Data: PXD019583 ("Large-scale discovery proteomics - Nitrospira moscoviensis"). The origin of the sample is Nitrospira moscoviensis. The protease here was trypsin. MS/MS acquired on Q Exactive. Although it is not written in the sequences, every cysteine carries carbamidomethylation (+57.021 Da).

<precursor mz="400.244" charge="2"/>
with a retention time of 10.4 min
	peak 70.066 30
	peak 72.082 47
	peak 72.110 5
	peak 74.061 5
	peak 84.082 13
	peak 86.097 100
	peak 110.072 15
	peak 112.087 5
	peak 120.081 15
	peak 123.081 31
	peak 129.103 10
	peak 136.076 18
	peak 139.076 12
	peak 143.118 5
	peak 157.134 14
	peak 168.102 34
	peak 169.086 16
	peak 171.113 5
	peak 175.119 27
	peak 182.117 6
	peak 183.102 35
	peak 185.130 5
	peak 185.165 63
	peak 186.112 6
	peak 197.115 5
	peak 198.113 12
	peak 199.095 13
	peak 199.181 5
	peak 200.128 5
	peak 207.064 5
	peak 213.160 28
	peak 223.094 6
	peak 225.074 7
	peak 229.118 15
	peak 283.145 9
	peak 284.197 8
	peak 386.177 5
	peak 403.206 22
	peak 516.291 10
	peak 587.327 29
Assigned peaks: 175.119 is y1 +R | 403.206 is y4 +GGN | 516.291 is y5 +I | 587.327 is y6 +A | 213.160 is b2 +LV | 284.197 is b3 +A | 386.177 is y4-NH3 | 185.165 is a2 | 143.118 is internal VA-CO | 157.134 is internal AI-CO | 171.113 is internal VA | 185.130 is internal AI | 72.082 is imm. V | 86.097 is imm. L/I | 112.087 is imm. R-NH3
Match: LVAIGGNR
Estimated probability: 98%
Formula: C34H62N12O10 | Calculated monoisotopic mass: 798.4712 Da | Share of listed intensity explained: 53% | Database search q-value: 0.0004 | Protein's organism: Nitrospira moscoviensis | Order taken from the database: L1-V2, G5-N7